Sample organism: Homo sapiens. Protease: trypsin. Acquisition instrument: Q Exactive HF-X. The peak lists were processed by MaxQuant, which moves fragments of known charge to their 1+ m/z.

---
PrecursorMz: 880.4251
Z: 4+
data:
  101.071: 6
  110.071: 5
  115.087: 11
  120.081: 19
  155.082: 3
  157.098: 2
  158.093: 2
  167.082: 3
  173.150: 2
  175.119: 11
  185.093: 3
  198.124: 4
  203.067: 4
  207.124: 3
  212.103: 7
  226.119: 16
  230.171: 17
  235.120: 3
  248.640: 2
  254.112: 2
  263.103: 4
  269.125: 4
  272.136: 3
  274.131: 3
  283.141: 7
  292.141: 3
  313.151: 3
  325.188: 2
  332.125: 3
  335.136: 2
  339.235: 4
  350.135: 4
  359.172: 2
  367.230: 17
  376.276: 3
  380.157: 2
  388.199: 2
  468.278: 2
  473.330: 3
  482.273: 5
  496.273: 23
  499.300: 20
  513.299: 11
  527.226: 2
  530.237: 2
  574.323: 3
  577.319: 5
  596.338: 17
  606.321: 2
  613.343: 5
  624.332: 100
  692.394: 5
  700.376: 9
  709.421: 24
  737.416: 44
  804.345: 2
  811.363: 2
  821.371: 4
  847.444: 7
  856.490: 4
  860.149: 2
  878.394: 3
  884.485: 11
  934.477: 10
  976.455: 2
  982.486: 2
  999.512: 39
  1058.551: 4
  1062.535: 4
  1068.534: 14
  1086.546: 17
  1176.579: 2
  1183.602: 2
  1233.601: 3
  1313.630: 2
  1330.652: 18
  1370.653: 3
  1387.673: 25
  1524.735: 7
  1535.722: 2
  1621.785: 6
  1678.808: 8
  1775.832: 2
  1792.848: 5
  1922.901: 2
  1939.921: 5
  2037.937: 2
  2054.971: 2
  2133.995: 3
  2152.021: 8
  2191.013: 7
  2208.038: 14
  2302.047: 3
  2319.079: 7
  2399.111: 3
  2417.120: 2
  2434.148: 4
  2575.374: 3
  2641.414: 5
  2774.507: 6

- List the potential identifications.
  - (+229.16)-HEQIFDSPQGPNFNGPHGPGNQSFSNPLNR (0.99)

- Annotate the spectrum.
  624.332: b(3)+
737.416: b(4)+
999.512: b(6)+
1387.673: y(13)+
709.421: a(4)+
496.273: b(2)+
499.300: y(4)+
120.081: imm(F)
1330.652: y(12)+
230.171: whole tag
367.230: b(1)+
596.338: a(3)+
1086.546: b(7)+
226.119: int(PQ)
2208.038: y(21)+
1068.534: b(7)-H2O+
884.485: b(5)+
175.119: y(1)+
934.477: y(8)+
700.376: y(6)+
1678.808: y(16)+
847.444: y(7)+
2319.079: y(22)-NH3+
2191.013: y(21)-NH3+
1524.735: y(14)+
212.103: int(PN)
283.141: int(PQG)
101.071: imm(Q)
1621.785: y(15)+
482.273: y(4)-NH3+
1792.848: y(17)+
613.343: y(5)+
110.071: imm(H)
1939.921: y(18)+
856.490: a(5)+
198.124: int(PQ-CO)
1062.535: y(9)+
263.103: int(FD)
339.235: a(1)+
269.125: int(GPN)
203.067: int(DS)
350.135: int(FDS)
1058.551: a(7)+
1370.653: y(13)-NH3+
272.136: y(2)-NH3+
167.082: int(SP-H2O)
313.151: int(SPQ)
235.120: int(PH)
292.141: int(GPH)
185.093: int(SP)
155.082: int(GP)
1233.601: y(11)+
332.125: int(FDS-H2O)
207.124: int(PH-CO)
2133.995: y(20)-NH3+
157.098: int(SP-CO)
1313.630: y(12)-NH3+
1183.602: b(8)+
468.278: a(2)+
325.188: int(NPL)
606.321: b(3)-H2O+
1176.579: y(10)+
1922.901: y(18)-NH3+
1775.832: y(17)-NH3+
248.640: b(2)++
982.486: b(6)-NH3+
158.093: y(1)-NH3+
359.172: int(PNF)
530.237: int(PNFNG)

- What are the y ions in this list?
  y1, y4, y5, y6, y7, y8, y9, y10, y11, y12, y13, y14, y15, y16, y17, y18 and y21.

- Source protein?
  Pre-mRNA cleavage complex 2 protein Pcf11 (PCF11, O94913), residues 1155 to 1184.

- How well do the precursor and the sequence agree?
  Calc. m/z 880.4251, error 0.0 ppm.